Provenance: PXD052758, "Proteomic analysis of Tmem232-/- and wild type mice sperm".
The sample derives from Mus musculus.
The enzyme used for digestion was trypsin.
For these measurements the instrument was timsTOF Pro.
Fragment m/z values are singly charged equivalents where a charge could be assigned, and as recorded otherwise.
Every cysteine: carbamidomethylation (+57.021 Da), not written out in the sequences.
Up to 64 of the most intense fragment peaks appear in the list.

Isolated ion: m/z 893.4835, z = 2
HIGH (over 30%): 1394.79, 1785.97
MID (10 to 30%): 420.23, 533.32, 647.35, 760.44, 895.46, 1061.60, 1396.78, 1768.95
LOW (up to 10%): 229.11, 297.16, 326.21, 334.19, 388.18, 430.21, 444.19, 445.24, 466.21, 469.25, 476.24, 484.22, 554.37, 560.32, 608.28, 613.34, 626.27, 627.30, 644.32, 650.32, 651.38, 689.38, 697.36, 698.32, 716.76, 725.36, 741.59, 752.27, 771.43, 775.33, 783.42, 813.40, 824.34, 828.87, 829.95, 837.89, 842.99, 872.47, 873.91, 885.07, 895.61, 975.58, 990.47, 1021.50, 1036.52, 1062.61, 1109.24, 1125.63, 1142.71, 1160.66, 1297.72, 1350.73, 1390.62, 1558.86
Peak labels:
y3: 420.23
y4: 533.32
y5: 647.35
y6: 760.44
y9: 1061.60
y10: 1160.66
y11: 1297.72
y12: 1394.79
b2: 229.11
b6: 725.36
y12-NH3++: 689.38
b5-H2O: 608.28
a6: 697.36
internal PHV: 334.19
Top hit: EVYPHVSTIINICLK - 99%
Mods: only the fixed ones
Elemental formula: C81H132N20O23S
Calculated mass: 1784.9495 Da
Bond coverage: 9 of 14
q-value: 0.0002
Taxon: Mus musculus
Observed mass: 1784.952 Da